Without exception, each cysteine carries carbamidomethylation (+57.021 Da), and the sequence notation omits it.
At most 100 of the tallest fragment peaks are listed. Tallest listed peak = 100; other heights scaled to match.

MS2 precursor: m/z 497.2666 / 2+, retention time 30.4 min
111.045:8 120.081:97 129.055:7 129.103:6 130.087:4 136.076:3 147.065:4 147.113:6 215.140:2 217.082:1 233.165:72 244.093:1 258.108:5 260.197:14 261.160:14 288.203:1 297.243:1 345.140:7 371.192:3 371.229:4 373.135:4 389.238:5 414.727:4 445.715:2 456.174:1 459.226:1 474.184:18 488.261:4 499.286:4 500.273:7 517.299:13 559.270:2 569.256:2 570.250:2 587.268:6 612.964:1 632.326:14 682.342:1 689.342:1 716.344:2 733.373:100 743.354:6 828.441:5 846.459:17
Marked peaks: immonium F = 120.081; y1-H2O = 129.103; y1-NH3 = 130.087; y1 = 147.113; internal LT = 215.140; internal TD = 217.082; a2 = 233.165; internal DQ = 244.093; internal QE = 258.108; y2 = 260.197; b2 = 261.160; internal TDQ = 345.140; internal QEL = 371.192; y3-H2O = 371.229; internal DQE = 373.135; y3 = 389.238; y7-H2O²⁺ = 414.727; b4-H2O = 459.226; internal TDQE = 474.184; prec-H2O²⁺ = 488.261; y4-H2O = 499.286; y4-NH3 = 500.273; y4 = 517.299; y5 = 632.326; y6-NH3 = 716.344; y6 = 733.373; y7-H2O = 828.441; y7 = 846.459
Interpretation: FLTDQELK (very strong)
Mods: none; Elemental formula: C45H72N10O15; Explained intensity: 90%; Backbone bonds with an ion: 7 of 7; Protein: Aryl hydrocarbon receptor nuclear translocator (ARNT, P27540); Observed mass: 992.519 Da; Residues whose order the peaks leave open: none

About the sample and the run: Sample organism: Homo sapiens. These are HCD spectra.